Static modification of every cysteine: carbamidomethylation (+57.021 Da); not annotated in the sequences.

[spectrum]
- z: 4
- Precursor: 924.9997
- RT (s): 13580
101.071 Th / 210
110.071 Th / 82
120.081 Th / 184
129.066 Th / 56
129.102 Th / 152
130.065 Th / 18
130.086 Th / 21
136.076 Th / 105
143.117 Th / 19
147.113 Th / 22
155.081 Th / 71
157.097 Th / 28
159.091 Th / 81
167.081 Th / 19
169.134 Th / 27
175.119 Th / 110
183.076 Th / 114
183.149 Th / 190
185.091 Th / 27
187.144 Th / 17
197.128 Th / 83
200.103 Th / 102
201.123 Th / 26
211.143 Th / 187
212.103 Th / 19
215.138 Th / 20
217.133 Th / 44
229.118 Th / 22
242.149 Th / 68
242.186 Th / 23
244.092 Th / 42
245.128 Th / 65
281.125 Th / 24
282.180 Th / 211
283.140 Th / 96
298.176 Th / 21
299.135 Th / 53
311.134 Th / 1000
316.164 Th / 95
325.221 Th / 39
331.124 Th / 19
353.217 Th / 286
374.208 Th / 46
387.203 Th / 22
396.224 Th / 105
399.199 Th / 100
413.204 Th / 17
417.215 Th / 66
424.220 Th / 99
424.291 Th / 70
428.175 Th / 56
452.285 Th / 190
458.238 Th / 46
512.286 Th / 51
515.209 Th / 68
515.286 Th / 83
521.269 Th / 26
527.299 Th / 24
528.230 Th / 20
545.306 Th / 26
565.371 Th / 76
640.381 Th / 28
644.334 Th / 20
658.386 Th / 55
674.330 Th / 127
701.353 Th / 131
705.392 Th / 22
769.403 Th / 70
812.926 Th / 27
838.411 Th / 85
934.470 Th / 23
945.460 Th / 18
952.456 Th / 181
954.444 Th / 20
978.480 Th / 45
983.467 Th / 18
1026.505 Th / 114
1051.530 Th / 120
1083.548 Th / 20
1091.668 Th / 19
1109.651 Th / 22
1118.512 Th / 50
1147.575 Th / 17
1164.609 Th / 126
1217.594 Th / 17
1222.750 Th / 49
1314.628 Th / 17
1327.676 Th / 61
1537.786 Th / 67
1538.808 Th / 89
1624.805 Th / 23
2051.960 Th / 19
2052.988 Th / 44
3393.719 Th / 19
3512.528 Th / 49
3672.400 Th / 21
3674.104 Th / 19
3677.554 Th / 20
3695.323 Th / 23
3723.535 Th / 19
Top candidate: [Gln->pyro-Glu]-QAQIPLAAVIKPFATIPSNESPLYLVNHGESGPVR
Match confidence: very high, 99%
Modifications: cyclisation to pyroglutamate on the N-terminus | Elemental formula: C169H266N44O49 | Error: +0.6 ppm | Backbone bonds with an ion: 18 of 34 | Source protein: Protein transport protein Sec24D (SEC24D, O94855) | Location: 328-362 | Species: Homo sapiens | Neutral mass: 3695.970 Da
Peaks accounted for:
ion	m/z
immonium Q	101.07
immonium H	110.07
immonium F	120.08
immonium Y	136.08
a2	155.08
int(PS-28)	157.10
int(PS-18)	167.08
int(PV-28)	169.13
y1	175.12
b2	183.08
int(IP-28)	183.15
int(PS)	185.09
int(TI-28)	187.14
int(PV)	197.13
int(AQ)	200.10
int(IP)	211.14
int(TI)	215.14
int(PF-28)	217.13
int(QI)	242.15
int(IK)	242.19
int(NE)	244.09
int(PF)	245.13
int(PSN-18)	281.13
int(PLA)	282.18
a3	283.14
int(IPS)	298.18
int(PSN)	299.14
b3	311.13
int(PFA)	316.16
int(SNE)	331.12
int(PLAA)	353.22
int(PLY)	374.21
a4	396.22
int(PFAT)	417.22
b4	424.22
int(PSNE)	428.18
int(QIPL)	452.29
int(PSNES)	515.21
y5	515.29
b5	521.27
int(PLAAVI)	565.37
y6	644.33
y7	701.35
b7	705.39
y14(2+)	769.40
y15(2+)	812.93
y8	838.41
y17(2+)	934.47
y9	952.46
y19(2+)	1026.51
y10	1051.53
y11-17	1147.58
y11	1164.61
y12	1327.68
y14	1537.79

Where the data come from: Source organism: Homo sapiens. Sample conditions: strain: HUVEC (primary human umbilical vein endothelial cells); material: endothelial cells; treatment: interleukin 1-beta; extract: cytoplasmic fraction; method: Q Exactive, data-dependent acquisition, label-free. The proteins had been digested by trypsin. Dissociation method: HCD.